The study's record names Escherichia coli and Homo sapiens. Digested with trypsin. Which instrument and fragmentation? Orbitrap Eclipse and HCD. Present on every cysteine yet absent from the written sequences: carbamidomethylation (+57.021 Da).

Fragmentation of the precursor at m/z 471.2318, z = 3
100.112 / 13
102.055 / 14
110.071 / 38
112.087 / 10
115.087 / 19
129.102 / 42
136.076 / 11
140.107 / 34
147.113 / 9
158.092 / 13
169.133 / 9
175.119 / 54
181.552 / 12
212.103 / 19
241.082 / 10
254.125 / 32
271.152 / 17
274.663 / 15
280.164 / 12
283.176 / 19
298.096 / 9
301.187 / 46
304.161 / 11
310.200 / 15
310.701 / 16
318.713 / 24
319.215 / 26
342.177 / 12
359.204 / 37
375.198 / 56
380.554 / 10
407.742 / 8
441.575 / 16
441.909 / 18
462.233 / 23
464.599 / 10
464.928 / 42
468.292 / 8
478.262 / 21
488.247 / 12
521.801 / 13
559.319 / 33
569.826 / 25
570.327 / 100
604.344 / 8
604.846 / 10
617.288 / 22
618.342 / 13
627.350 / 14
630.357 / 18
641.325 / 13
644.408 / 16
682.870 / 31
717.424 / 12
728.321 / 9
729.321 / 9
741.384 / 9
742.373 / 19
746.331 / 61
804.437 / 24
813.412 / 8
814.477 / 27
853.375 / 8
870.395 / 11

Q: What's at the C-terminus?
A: Arginine, i.e. R.

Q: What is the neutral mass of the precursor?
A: 1410.674 Da, i.e. (m/z − 1.00728) × 3.

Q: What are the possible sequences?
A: KHEEEEAK(+56.03)AER
Probability correct: 90%

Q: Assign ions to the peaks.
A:
| m/z | ion |
|---|---|
| 102.055 | imm. E |
| 110.071 | imm. H |
| 112.087 | imm. R-NH3 |
| 158.092 | y1-NH3 |
| 175.119 | y1 |
| 280.164 | y4^2 |
| 304.161 | y2 |
| 375.198 | y3 |
| 559.319 | y4 |
| 630.357 | y5 |
| 741.384 | y6-H2O |
| 742.373 | y6-NH3 |
| 853.375 | b7 |

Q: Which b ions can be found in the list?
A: b7.

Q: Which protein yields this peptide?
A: Proteasome subunit alpha type-4 (PSMA4, P25789, Homo sapiens), residues 239 to 249.

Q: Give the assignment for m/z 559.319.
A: mz=559.319; ion=y4; description=the last 4 residues (KAER), charge 1+

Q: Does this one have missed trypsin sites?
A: The missed-cleavage count is 1, with no cut after K1.